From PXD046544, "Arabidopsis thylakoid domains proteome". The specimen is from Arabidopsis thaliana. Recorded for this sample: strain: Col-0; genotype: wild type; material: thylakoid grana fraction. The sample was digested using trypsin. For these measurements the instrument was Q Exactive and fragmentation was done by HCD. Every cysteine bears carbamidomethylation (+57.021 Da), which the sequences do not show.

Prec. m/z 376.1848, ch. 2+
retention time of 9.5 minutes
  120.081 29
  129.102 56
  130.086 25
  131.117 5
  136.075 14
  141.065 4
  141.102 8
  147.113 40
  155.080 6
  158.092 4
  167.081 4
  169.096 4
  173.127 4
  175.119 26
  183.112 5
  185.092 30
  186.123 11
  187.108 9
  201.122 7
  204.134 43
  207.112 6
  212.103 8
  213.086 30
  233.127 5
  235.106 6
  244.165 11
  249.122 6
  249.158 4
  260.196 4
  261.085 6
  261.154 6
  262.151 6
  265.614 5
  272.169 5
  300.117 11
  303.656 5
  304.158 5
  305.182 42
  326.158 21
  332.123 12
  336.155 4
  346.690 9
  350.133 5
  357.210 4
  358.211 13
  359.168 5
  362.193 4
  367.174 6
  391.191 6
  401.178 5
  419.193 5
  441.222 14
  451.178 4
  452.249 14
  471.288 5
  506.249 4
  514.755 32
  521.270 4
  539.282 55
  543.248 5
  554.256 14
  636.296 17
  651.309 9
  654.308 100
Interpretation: PDSFTGK (almost certain, 99%)
Molecular formula: C33H50N8O12
Calculated mass: 750.3548 Da
Error: +0.3 ppm
Share of listed intensity explained: 64%
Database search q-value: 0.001
From protein: Oxygen-evolving enhancer protein 1-1, chloroplastic (PSBO1, P23321)
Precursor neutral mass: 750.355 Da
Assigned peaks: 120.081 -> imm F; 129.102 -> y1-H2O; 130.086 -> y1-NH3; 147.113 -> y1; 185.092 -> a2; 186.123 -> y2-H2O; 187.108 -> y2-NH3; 204.134 -> y2; 207.112 -> SF-CO internal; 213.086 -> b2; 235.106 -> SF internal; 249.122 -> FT internal; 300.117 -> b3; 305.182 -> y3; 332.123 -> DSF-H2O internal; 336.155 -> SFT internal; 350.133 -> DSF internal; 367.174 -> precursor-H2O(2+); 452.249 -> y4; 521.270 -> y5-H2O; 539.282 -> y5; 636.296 -> y6-H2O; 654.308 -> y6